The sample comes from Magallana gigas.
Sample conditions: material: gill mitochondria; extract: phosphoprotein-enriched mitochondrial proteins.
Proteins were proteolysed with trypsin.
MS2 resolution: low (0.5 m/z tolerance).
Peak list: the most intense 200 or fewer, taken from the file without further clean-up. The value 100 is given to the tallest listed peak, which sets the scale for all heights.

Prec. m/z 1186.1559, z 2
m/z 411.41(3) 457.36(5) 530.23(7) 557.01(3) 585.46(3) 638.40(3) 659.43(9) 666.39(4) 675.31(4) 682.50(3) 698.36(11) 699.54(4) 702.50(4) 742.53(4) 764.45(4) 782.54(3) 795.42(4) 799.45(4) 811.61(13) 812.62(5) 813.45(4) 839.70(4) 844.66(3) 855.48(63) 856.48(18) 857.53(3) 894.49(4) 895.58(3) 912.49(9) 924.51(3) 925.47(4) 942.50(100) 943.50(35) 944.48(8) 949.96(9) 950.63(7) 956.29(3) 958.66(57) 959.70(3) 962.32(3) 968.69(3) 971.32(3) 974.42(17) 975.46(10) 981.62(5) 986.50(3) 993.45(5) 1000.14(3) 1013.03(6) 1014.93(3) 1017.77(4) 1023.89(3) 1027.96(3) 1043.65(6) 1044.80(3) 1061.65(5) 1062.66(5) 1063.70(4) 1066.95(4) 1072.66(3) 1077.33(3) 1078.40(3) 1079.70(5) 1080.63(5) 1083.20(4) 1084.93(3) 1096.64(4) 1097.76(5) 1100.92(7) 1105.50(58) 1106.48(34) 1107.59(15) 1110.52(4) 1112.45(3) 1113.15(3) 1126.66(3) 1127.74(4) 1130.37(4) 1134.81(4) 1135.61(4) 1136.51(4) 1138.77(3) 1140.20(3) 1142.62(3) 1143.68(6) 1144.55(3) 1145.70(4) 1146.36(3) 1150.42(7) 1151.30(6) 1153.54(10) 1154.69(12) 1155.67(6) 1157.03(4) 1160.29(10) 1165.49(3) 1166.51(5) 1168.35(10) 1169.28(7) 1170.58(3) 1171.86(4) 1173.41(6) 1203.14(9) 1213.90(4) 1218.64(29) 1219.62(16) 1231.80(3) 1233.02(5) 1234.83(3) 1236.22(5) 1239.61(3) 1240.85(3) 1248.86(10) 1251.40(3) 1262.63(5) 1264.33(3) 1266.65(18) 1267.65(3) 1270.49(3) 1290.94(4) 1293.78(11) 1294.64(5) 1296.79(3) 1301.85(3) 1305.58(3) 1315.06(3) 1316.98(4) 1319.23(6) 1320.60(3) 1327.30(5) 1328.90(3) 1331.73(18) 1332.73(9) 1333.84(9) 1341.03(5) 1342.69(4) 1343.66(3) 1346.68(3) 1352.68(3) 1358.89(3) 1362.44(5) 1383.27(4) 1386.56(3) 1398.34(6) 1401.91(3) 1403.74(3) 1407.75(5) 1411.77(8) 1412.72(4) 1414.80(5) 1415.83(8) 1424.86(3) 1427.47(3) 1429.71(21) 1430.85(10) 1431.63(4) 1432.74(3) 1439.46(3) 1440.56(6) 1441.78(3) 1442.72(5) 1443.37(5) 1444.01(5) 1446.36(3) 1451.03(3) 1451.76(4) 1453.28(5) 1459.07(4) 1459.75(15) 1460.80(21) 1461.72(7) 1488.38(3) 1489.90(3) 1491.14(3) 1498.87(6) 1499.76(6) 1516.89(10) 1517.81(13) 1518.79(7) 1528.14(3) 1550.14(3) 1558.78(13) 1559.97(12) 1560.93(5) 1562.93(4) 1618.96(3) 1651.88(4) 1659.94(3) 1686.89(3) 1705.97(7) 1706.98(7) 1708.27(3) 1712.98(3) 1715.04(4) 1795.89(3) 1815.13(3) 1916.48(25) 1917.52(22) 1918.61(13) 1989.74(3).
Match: GLN[+0.9840]GIPLFVQLLYSPVENIQR, high
Elemental formula: C110H175N27O31
Precursor mass error: +1.1 ppm
Bonds covered: 11 of 20
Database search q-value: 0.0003
Observed mass: 2370.297 Da
Residues whose order the peaks leave open: G1-I5, P6-L7, P15-V16, N18-R21
Peaks accounted for: 530.23 y4, 638.40 a7, 659.43 y5, 666.39 b7, 795.42 b8-H2O, 855.48 y7, 856.48 y7 isotope, 894.49 b9-H2O, 912.49 b9, 924.51 y8-H2O, 925.47 y8-NH3, 942.50 y8, 943.50 y8 isotope, 958.66 y16²⁺, 1105.50 y9, 1106.48 y9 isotope, 1153.54 b11, 1218.64 y10, 1219.62 y10 isotope, 1248.86 b12-H2O, 1266.65 b12, 1267.65 b12 isotope, 1331.73 y11, 1332.73 y11 isotope, 1411.77 b13-H2O, 1429.71 b13, 1430.85 b13 isotope, 1442.72 y12-NH3, 1459.75 y12, 1498.87 b14-H2O, 1499.76 b14-NH3, 1516.89 b14, 1558.78 y13, 1559.97 y13 isotope, 1705.97 y14, 1706.98 y14 isotope, 1712.98 b16